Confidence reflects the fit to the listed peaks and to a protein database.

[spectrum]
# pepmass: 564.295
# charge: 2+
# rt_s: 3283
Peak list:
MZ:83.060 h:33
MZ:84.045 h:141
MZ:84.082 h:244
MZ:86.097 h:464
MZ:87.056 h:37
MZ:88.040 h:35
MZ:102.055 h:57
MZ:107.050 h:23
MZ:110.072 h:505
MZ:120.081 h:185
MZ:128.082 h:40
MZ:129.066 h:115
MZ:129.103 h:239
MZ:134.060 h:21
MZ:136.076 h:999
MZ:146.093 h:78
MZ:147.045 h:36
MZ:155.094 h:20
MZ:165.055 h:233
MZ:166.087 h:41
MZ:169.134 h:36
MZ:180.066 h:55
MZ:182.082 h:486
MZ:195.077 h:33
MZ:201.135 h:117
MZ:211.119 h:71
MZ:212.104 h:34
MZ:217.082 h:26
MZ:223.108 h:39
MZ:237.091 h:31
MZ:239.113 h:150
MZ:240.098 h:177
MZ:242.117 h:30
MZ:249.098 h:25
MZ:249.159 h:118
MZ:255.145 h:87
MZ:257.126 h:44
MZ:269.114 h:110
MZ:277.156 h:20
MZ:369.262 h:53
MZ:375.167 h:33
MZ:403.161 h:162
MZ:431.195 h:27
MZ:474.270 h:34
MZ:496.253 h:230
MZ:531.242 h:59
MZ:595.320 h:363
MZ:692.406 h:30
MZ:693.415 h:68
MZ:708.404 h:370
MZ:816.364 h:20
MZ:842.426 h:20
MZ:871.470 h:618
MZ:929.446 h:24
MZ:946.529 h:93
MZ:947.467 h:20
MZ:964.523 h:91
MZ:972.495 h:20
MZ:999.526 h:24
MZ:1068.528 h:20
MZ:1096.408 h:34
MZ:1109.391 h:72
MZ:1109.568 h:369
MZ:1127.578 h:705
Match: QQYLVRASY
Match confidence: 0.99
Lower-ranked matches: none
Modified residues: none
Elemental formula: C51H78N14O15
Share of listed intensity explained: 51%
Cleavages seen: 7 of 8
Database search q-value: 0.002
Explained peaks:
84.045	imm Q-NH3
86.097	imm L/I
136.076	imm Y
182.082	y1
239.113	b2-H2O
240.098	b2-NH3
249.159	YL-CO internal
257.126	b2
269.114	y2
277.156	YL internal
369.262	LVR internal
403.161	b3-NH3
496.253	y4
595.320	y5
708.404	y6
871.470	y7
999.526	y8

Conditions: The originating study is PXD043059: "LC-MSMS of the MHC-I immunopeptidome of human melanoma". Derived from Homo sapiens. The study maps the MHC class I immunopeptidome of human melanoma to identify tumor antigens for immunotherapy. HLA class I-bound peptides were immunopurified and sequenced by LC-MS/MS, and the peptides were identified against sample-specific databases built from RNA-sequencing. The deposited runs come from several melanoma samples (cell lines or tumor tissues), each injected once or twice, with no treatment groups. Experimental condition: extract: MHC class I immunoprecipitated peptides. No enzymatic digestion preceded the measurement of these peptides. Spectrometer: orbitrap.